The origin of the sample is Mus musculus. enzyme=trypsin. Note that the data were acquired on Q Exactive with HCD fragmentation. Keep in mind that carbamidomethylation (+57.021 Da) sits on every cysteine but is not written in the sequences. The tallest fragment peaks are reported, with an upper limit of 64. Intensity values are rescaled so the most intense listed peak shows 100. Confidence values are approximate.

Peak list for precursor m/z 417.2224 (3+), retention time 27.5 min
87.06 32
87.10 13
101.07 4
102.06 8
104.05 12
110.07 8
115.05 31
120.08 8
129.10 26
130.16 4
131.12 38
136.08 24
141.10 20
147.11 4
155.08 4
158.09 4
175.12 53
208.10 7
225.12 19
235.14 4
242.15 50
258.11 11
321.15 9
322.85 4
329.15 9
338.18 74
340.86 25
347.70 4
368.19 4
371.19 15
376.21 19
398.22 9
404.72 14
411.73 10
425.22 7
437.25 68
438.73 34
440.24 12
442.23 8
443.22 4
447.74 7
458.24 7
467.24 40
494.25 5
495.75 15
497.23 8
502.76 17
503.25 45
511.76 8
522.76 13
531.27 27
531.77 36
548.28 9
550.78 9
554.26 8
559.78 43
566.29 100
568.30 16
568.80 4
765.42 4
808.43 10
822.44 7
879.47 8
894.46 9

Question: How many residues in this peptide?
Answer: A total of 9 residues.

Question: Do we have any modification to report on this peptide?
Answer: Yes, the peptide carries a diglycine remnant of ubiquitin on K5.

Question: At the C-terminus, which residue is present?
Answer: Arginine, R.

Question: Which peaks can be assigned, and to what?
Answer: y1 +R (175.12); y2 +Y (338.18); y3 +V (437.25); y4 +E (566.29); y5 +K[GG] (808.43); y5^2 (404.72); y6 +A (879.47); y6^2 (440.24); b2 +IQ (242.15); b3 +E (371.19); b4 +A (442.23); y1-17 (158.09); y2-17 (321.15); y4-18 (548.28); y7-18^2 (495.75); y8-18^2 (559.78); b2-17 (225.12); b7-18 (894.46); b7-18^2 (447.74); int. QE (258.11); int. QEA (329.15); int. EAK[GG]-18 (425.22); int. EAK[GG] (443.22); imm(Q) (101.07); imm(E) (102.06); imm(Y) (136.08)

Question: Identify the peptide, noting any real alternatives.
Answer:
1) IQEAK[GG]EVYR | very high, 99%